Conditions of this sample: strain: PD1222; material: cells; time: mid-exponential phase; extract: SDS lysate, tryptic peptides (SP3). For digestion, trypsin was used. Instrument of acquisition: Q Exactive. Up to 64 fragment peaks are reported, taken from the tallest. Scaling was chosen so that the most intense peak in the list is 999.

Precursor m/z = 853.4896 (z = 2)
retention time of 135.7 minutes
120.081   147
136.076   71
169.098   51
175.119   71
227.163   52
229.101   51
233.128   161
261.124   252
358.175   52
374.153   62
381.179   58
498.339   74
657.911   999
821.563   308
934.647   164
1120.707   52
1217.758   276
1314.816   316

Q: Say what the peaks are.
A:
mz,ion
175.119,y1 +R
498.339,y4 +PIL
821.563,y7 +PLL
934.647,y8 +L
1120.707,y10 +AD
1217.758,y11 +P
1314.816,y12 +P
657.911,y12++
261.124,b2 +YP
374.153,b3-H2O
233.128,a2
169.098,int(PA)
229.101,int(PM)
381.179,int(PPAD)
136.076,imm Y

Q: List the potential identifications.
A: YPMPPADLPLLPILR (high)

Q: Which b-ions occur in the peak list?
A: b2.

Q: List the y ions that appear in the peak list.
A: y1, y4, y7, y8, y10, y11 and y12.

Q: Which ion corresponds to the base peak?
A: The peak at m/z 657.911 is assigned to y12++, which represents the last 12 residues (PPADLPLLPILR), charge 2+.